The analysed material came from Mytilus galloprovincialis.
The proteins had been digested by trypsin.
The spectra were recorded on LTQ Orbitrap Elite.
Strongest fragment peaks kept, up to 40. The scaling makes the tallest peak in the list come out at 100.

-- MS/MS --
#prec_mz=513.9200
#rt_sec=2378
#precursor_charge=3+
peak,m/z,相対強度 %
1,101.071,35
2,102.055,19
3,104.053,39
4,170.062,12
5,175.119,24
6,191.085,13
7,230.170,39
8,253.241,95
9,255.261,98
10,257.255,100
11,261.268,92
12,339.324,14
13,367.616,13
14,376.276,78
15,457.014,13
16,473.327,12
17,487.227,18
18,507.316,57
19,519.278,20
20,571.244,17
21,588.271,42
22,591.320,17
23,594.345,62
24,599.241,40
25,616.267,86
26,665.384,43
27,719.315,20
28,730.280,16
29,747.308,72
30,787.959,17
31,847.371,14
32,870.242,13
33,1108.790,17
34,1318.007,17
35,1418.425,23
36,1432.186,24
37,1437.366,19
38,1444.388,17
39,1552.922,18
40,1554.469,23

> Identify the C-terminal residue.
Lysine, written K.

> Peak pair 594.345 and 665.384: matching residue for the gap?
Difference 71.039, in line with alanine (A) (residue mass 71.037).

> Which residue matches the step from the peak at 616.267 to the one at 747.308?
The spacing comes out at 131.041. That corresponds to methionine (M), residue mass 131.040.

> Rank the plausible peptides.
QSRDEMQASMK(+229.16) 0.99

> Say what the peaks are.
y1 at 376.276, y2 at 507.316, y3 at 594.345, y4 at 665.384, b4 at 487.227, b5 at 616.267, b6 at 747.308, b5-NH3 at 599.241, b6-NH3 at 730.280, a1 at 101.071, a5 at 588.271, a6 at 719.315, Imm-E at 102.055, Imm-M at 104.053, tag ion at 230.170

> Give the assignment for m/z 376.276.
m/z 376.276 is due to y1, that is, the last residue (K), charge 1+.

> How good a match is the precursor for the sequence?
The calculated value is m/z 513.9201, and the resulting error is -0.2 ppm.